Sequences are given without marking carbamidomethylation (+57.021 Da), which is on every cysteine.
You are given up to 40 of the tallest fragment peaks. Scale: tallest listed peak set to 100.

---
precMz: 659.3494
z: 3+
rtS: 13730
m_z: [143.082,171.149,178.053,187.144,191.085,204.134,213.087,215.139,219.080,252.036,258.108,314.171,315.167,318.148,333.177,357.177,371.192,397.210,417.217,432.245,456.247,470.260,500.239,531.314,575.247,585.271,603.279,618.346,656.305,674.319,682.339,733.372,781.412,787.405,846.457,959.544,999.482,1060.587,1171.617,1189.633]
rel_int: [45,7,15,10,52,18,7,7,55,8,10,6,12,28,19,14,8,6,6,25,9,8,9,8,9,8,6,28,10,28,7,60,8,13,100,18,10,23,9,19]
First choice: SMVVDAAIETIIDSVVEGK - confident
Calculated monoisotopic mass: 1975.0184 Da
Precursor mass error: +4.1 ppm
Explained intensity: 88%
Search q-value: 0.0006
Precursor neutral mass: 1975.026 Da
Order not fixed by the main ion series: S1-M2, D5-A6, G18-K19
Identified fragments:
* 143.08 = AA internal
* 187.14 = TI-CO internal
* 191.09 = a2
* 204.13 = y2
* 215.14 = TI internal
* 219.08 = b2
* 258.11 = DAA internal
* 314.17 = VVD internal
* 315.17 = y3-H2O
* 318.15 = b3
* 333.18 = y3
* 357.18 = VDAA internal
* 371.19 = DAAI internal
* 417.22 = b4
* 432.25 = y4
* 531.31 = y5
* 585.27 = b6-H2O
* 603.28 = b6
* 618.35 = y6
* 656.31 = b7-H2O
* 674.32 = b7
* 733.37 = y7
* 787.41 = b8
* 846.46 = y8
* 959.54 = y9
* 999.48 = b10-H2O
* 1060.59 = y10
* 1171.62 = y11-H2O
* 1189.63 = y11

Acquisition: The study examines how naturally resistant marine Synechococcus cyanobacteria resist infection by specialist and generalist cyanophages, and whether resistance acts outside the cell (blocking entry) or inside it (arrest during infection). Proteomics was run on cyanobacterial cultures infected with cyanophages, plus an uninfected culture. The sample: organism: Synechococcus; treatment: cyanophage infection. Protease: trypsin. Fragmentation by HCD; spectra measured on Q Exactive.